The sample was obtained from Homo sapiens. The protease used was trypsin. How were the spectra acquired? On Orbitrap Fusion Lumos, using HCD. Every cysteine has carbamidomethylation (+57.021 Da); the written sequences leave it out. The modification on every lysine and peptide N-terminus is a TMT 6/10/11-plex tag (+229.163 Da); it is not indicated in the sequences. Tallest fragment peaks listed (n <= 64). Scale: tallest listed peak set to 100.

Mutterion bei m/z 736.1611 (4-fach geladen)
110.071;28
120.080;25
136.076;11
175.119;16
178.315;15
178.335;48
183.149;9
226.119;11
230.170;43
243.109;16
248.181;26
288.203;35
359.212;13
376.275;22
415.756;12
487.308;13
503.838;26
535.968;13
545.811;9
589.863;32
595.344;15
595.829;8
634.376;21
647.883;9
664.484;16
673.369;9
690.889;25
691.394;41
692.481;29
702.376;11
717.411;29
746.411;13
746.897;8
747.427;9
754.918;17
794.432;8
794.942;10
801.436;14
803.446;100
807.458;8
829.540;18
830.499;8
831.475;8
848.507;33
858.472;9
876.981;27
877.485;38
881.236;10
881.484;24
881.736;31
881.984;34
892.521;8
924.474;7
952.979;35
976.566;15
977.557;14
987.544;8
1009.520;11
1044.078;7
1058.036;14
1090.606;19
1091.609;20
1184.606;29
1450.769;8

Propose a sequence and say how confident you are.
IGSFTIQNVFPQSDGDSSKVK (0.99)

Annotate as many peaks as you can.
ion	m/z
y11++	803.446
cleaved tag	230.170
y9++ 13C	691.394
y12++ 13C	877.485
b6+	848.507
y7++	589.863
b5-H2O+	717.411
y12++	876.981
y5++	503.838
y9++	690.889
immonium F	120.080
y1+	376.275
b4+	634.376
b8+ 13C	1091.609
b8+	1090.606
y10++	754.918
b7+	976.566
b3+	487.308
y10-NH3++	746.411
y11+++	535.968
b6-H2O+	830.499
y11-H2O++	794.432

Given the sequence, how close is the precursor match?
From the calculated m/z, 736.1614, an error of -0.4 ppm follows.

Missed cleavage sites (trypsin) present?
1, namely after K19.